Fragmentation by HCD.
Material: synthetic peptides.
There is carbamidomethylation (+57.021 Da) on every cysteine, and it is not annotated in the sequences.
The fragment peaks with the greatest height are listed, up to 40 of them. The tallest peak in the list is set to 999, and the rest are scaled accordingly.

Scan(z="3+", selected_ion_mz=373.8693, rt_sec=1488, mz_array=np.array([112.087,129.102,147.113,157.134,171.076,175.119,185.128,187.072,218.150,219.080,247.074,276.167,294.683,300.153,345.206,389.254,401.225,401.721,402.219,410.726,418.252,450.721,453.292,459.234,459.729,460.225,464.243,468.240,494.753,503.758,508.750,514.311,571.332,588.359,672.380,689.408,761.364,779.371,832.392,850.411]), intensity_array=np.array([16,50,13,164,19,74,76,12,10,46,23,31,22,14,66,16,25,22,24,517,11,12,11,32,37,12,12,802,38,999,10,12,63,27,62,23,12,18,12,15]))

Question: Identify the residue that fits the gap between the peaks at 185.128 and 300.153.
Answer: The difference is 115.025, which corresponds to aspartate (D), residue mass 115.027.

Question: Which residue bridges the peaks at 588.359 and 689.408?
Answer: The residue matching the gap of 101.049 is threonine (T), residue mass 101.048.

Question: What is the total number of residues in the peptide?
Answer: Peptide length = 10 residues.

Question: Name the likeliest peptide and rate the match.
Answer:
1. LADMTGLSRR, 0.99

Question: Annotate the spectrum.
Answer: imm. R-NH3 112.087, a2 157.134, y1 175.119, b2 185.128, internal AD 187.072, internal DM-CO 219.080, internal DM 247.074, y5(2+) 294.683, b3 300.153, y6(2+) 345.206, y3-NH3 401.225, y7-H2O(2+) 401.721, y7(2+) 410.726, y3 418.252, y8-H2O(2+) 459.234, y8-NH3(2+) 459.729, b9-H2O(2+) 464.243, y8(2+) 468.240, y9-H2O(2+) 494.753, y9(2+) 503.758, y4-NH3 514.311, y5-NH3 571.332, y5 588.359, y6-NH3 672.380, y6 689.408

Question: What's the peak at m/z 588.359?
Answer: m/z: 588.359 | Ion: y5 | Description: the last 5 residues (GLSRR), charge 1+

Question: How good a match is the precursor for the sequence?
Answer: theoretical_mz=373.8695; error=-0.5 ppm.